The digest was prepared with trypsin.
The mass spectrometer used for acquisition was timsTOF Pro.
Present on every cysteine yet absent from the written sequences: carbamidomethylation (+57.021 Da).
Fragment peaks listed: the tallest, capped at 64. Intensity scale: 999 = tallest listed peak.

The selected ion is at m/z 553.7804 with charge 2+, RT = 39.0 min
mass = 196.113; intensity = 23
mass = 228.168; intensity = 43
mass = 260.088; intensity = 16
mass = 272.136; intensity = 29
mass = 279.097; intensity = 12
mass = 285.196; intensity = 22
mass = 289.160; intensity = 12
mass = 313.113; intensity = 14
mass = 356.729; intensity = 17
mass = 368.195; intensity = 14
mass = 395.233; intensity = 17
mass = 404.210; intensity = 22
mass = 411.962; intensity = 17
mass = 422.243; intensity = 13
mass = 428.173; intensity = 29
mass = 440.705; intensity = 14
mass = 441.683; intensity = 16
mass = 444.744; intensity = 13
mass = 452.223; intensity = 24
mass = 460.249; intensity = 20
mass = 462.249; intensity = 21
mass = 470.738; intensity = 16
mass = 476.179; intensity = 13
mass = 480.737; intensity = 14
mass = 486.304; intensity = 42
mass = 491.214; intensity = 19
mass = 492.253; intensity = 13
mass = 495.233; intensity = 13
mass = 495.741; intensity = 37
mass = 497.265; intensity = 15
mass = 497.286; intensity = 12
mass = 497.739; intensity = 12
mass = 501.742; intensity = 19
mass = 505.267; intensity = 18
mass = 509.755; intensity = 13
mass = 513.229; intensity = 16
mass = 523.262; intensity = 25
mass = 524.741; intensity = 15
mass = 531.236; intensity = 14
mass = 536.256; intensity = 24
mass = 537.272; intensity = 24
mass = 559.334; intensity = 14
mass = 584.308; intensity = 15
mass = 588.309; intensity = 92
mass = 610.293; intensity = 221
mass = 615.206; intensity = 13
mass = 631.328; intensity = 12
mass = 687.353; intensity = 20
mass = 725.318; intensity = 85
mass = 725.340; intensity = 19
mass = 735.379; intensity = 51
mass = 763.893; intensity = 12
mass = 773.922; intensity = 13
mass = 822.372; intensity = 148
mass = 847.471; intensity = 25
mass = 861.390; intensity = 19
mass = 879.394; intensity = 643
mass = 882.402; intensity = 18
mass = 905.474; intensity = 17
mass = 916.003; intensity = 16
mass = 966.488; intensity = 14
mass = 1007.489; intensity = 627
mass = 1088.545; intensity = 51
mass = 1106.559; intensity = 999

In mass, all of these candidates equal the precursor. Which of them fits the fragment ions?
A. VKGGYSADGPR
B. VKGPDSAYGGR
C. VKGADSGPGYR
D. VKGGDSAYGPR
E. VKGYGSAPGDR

VKGPDSAYGGR (B). Ion types: b and y; matched: 6 for A, 12 for B, 6 for C, 6 for D and 6 for E.

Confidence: 99%
Marked peaks:
- 1106.559: prec+
- 879.394: y9+
- 1007.489: y10+
- 610.293: y6+
- 822.372: y8+
- 725.318: y7+
- 228.168: b2+
- 495.741: y10-NH3++
- 272.136: y3-NH3+
- 523.262: y5+
- 452.223: y4+
- 285.196: b3+
- 861.390: y9-H2O+
- 497.265: b5+
- 584.308: b6+
- 289.160: y3+